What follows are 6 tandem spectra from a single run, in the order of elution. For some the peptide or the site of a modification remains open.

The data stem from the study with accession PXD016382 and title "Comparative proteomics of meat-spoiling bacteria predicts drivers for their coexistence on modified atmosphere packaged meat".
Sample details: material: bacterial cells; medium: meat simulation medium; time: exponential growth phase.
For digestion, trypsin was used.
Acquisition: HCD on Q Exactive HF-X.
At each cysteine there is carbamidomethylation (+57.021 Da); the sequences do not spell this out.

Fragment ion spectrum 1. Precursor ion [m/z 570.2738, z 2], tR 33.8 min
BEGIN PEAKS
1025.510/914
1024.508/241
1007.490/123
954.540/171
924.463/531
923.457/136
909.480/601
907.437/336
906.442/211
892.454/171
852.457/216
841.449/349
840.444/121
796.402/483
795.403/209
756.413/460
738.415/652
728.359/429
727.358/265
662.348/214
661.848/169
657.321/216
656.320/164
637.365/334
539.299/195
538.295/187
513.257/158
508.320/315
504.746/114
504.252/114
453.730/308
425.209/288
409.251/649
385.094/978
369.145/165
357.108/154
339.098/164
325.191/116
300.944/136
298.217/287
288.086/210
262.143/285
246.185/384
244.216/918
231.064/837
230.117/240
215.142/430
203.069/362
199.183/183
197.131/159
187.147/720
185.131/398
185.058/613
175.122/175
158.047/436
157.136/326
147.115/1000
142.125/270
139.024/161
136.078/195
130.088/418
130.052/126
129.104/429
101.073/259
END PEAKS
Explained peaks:
- y1 +K, 147.115
- y2 +V, 246.185
- y3 +Y, 409.251
- y4 +V, 508.320
- y5 +E, 637.365
- y6 +T, 738.415
- y7 +N, 852.457
- y8 +G, 909.480
- y9 +D, 1024.508
- b2 +N(+0.98)D, 231.064
- b3 +G, 288.086
- y1-H2O, 129.104
- y1-NH3, 130.088
- y8-NH3, 892.454
- y9-NH3, 1007.490
- a2, 203.069
- immonium Y, 136.078
Candidates: {"N(+0.98)DGNTEVYVK": "very likely"}
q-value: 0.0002
Organism: Carnobacterium maltaromaticum
Order not fixed by the main ion series: none

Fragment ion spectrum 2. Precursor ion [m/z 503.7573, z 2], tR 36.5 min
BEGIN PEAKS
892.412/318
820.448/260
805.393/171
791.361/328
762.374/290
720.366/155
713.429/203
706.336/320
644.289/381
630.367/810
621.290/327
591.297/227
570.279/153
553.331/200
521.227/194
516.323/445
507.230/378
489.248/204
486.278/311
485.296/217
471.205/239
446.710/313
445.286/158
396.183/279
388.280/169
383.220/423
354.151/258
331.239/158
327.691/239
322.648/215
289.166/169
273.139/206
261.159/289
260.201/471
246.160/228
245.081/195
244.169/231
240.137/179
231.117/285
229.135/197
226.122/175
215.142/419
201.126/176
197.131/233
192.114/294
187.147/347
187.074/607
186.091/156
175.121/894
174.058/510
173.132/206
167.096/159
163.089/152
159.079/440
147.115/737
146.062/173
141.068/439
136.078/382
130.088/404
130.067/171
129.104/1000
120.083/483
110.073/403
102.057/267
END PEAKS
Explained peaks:
- y1 +K, 147.115
- y3 +GG, 261.159
- y5 +MD, 507.230
- y6 +H, 644.289
- y6++, 322.648
- y7 +F, 791.361
- y7++, 396.183
- y8 +T, 892.412
- y8++, 446.710
- b2 +IT, 215.142
- y1-H2O, 129.104
- y1-NH3, 130.088
- b2-H2O, 197.131
- a2, 187.147
- immonium H, 110.073
- immonium F, 120.083
Candidates: {"ITFHMDGGK isolated at M+1": "very likely"}
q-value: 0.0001
Organism: Carnobacterium maltaromaticum
Order not fixed by the main ion series: M5-D6

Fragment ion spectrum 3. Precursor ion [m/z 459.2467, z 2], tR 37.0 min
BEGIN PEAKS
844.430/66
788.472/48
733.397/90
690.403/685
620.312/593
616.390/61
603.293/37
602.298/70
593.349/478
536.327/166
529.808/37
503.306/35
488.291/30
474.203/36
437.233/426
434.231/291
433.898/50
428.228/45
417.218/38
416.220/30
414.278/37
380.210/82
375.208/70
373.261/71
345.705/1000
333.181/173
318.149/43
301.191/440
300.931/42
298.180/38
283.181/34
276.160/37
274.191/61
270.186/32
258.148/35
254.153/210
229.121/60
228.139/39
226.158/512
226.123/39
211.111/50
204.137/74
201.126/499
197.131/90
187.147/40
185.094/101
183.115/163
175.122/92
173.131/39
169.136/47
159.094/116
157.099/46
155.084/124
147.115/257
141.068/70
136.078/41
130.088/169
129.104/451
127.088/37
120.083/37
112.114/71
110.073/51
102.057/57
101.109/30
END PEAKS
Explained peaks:
- y1 +K, 147.115
- y2 +E, 276.160
- y3 +G, 333.181
- y4 +T, 434.231
- y5 +W, 620.312
- y6 +I, 733.397
- b2 +TT(-18.01), 185.094
- b3 +I, 298.180
- y1-H2O, 129.104
- y1-NH3, 130.088
- y2-H2O, 258.148
- y4-H2O, 416.220
- y5-H2O, 602.298
- a2, 157.099
- a3, 270.186
- WTGE internal, 474.203
- immonium K, 101.109
- immonium E, 102.057
- immonium W, 159.094
Candidates: {"TT(-18.01)IWTGEK": "likely", "T(-18.01)TIWTGEK": "long shot"}
Organism: Carnobacterium maltaromaticum

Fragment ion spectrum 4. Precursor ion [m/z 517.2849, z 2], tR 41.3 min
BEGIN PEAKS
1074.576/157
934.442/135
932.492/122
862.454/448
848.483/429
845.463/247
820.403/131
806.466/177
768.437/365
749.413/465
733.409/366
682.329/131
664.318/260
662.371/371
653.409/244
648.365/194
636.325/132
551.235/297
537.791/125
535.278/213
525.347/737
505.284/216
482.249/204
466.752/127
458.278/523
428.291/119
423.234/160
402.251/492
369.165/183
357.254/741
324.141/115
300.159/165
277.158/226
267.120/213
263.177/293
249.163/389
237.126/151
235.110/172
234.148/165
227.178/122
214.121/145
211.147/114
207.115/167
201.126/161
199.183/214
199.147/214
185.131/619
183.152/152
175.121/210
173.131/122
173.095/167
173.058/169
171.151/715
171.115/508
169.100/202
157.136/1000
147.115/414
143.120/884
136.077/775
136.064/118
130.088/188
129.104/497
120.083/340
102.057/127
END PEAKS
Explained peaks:
- y1 +R, 175.121
- y4 +PSV, 458.278
- y6 +GF, 662.371
- y7 +A, 733.409
- y8 +E, 862.454
- b2 +AV, 171.115
- b3 +E, 300.159
- a2, 143.120
- immonium E, 102.057
- immonium F, 120.083
Candidates: {"AVEAGFPSVR isolated at M+1": "near certain"}
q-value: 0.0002
Organism: Carnobacterium maltaromaticum
Order not fixed by the main ion series: A1-V2, G5-F6, P7-V9

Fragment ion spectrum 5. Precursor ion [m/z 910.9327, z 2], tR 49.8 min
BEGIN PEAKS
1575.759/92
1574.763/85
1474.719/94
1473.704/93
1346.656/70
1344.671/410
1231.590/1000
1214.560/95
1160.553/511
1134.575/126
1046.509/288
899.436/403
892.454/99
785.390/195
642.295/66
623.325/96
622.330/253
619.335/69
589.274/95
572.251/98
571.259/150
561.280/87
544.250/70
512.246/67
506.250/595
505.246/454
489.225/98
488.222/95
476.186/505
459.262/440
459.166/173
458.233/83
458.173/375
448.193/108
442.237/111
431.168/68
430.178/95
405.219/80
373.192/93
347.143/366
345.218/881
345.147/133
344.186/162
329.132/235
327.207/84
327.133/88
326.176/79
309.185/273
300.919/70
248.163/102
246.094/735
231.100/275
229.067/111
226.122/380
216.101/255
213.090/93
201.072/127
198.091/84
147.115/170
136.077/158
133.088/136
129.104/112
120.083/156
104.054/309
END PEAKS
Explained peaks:
- y1 +K, 147.115
- y2 +T, 248.163
- y3 +P, 345.218
- y4 +N, 459.262
- y5 +Y, 622.330
- y6 +Y, 785.390
- y7 +N, 899.436
- y8 +F, 1046.509
- y9 +N, 1160.553
- y10 +A, 1231.590
- y11 +I, 1344.671
- y13 +TE, 1574.763
- b2 +MN, 246.094
- b3 +T, 347.143
- b4 +E, 476.186
- b5 +I, 589.274
- y1-H2O, 129.104
- y3-H2O, 327.207
- y4-NH3, 442.237
- y10-NH3, 1214.560
- b2-NH3, 229.067
- b3-H2O, 329.132
- b4-H2O, 458.173
- b5-H2O, 571.259
- b5-NH3, 572.251
- b6-H2O, 642.295
- a4, 448.193
- a5, 561.280
- NT-H2O internal, 198.091
- TE-H2O internal, 213.090
- NT internal, 216.101
- TE internal, 231.100
- TEI-H2O internal, 326.176
- NTE-H2O internal, 327.133
- TEI internal, 344.186
- NTE internal, 345.147
- NTEI internal, 458.233
- immonium M, 104.054
- immonium F, 120.083
- immonium Y, 136.077
- y13 M+1, 1575.759
Candidates: {"MNTEIANFNYYNPTK isolated at M+1": "near certain"}
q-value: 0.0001
Organism: Carnobacterium maltaromaticum
Order not fixed by the main ion series: M1-N2

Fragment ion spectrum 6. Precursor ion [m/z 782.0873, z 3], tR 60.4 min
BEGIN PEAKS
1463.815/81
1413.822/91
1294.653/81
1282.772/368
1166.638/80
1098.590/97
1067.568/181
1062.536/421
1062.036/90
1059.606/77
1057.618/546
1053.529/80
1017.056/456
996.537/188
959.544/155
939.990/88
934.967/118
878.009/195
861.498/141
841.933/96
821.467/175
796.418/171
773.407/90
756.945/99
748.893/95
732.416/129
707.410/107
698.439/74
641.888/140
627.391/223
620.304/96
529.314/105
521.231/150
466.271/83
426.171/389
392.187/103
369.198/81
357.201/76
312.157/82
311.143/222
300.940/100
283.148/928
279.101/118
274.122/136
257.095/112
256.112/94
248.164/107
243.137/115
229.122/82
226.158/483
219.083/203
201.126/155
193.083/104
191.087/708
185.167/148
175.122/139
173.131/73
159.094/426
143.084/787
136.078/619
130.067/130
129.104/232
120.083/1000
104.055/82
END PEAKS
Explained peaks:
- y1 +R, 175.122
- y5, 627.391
- y7 +YA, 861.498
- y9 +PV, 1057.618
- y9++, 529.314
- y11 +PK, 1282.772
- y11++, 641.888
- y12 +M, 1413.822
- y12++, 707.410
- y13++ +V, 756.945
- y14++ +E, 821.467
- y15++ +L, 878.009
- y16++ +Y, 959.544
- y17++ +D, 1017.056
- y18++ +Y, 1098.590
- b2 +FY, 311.143
- b3 +D, 426.171
- a2, 283.148
- EV-CO internal, 201.126
- PK internal, 226.158
- EV internal, 229.122
- LE internal, 243.137
- YD internal, 279.101
- MPK internal, 357.201
- DYL internal, 392.187
- DYLE internal, 521.231
- immonium M, 104.055
- immonium F, 120.083
- immonium Y, 136.078
Candidates: {"FYDYLEVMPKPVYAPLIER isolated at M+1": "near certain"}
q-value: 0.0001
Organism: Carnobacterium maltaromaticum
Order not fixed by the main ion series: P9-K10, P11-V12, Y13-A14, P15-E18